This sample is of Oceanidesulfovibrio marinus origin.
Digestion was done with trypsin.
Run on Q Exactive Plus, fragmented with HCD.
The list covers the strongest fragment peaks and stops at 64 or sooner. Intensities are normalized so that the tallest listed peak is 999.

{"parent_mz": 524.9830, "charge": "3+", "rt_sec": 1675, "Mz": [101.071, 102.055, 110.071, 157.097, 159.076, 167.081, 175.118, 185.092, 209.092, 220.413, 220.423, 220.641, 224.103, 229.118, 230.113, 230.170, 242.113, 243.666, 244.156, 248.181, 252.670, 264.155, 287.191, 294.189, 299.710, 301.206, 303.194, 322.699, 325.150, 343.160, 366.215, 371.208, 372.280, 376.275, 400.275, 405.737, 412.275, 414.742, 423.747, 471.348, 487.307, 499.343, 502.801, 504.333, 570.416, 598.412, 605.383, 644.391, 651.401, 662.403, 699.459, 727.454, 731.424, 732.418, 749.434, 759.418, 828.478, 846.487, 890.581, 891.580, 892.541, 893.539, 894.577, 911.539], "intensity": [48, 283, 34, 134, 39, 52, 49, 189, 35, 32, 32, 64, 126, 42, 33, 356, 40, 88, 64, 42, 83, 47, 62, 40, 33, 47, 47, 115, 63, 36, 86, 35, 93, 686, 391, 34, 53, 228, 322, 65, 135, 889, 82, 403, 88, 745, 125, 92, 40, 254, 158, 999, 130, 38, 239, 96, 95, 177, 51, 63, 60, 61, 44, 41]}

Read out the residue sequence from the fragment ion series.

Precursor record: m/z 524.9830 | charge 3+ | neutral mass 1571.927 Da.

Stepping through the y ions from the C-terminus, beginning from water plus a proton (19.018):
y1 376.275: +357.257 = K(+229.16)
y2 504.333: +128.058 = Q
y3 605.383: +101.050 = T
y4 662.403: +57.020 = G
y5 749.434: +87.031 = S
y6 846.487: +97.053 = P
Remaining mass between the last y ion and MH+: 726.45 = a gap of unknown composition

b series, N-terminal end first, starting from the mass of a proton (1.007):
b1 287.191: +286.184 = G with the terminal +229.16
b2 400.275: +113.084 = L/I
b3 499.343: +99.068 = V
b4 598.412: +99.069 = V
b5 727.454: +129.042 = E
b7 911.539: +184.085 = possibly P + S (order not shown)

The match is [+229.1629]-GIVVEPSGTQK[+229.1629] (calculated mass 1571.929 Da). Telling L from I takes more than these masses.

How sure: very strong
Fragment annotation:
101.07 → Q immonium
102.06 → E immonium
157.10 → int. PS-28
159.08 → int. GT
167.08 → int. PS-18
185.09 → int. PS
224.10 → int. PSG-18
229.12 → int. VE
230.11 → int. TQ
230.17 → cleaved tag
242.11 → int. PSG
244.16 → y2-17^2+
252.67 → y2^2+
287.19 → b1
294.19 → y3-18^2+
303.19 → y3^2+
322.70 → y4-18^2+
343.16 → int. PSGT
366.22 → y5-18^2+
372.28 → a2
376.28 → y1
400.28 → b2
414.74 → y6-18^2+
423.75 → y6^2+
471.35 → a3
487.31 → y2-17
499.34 → b3
504.33 → y2
570.42 → a4
598.41 → b4
605.38 → y3
644.39 → y4-18
662.40 → y4
699.46 → a5
727.45 → b5
731.42 → y5-18
749.43 → y5
828.48 → y6-18
846.49 → y6
911.54 → b7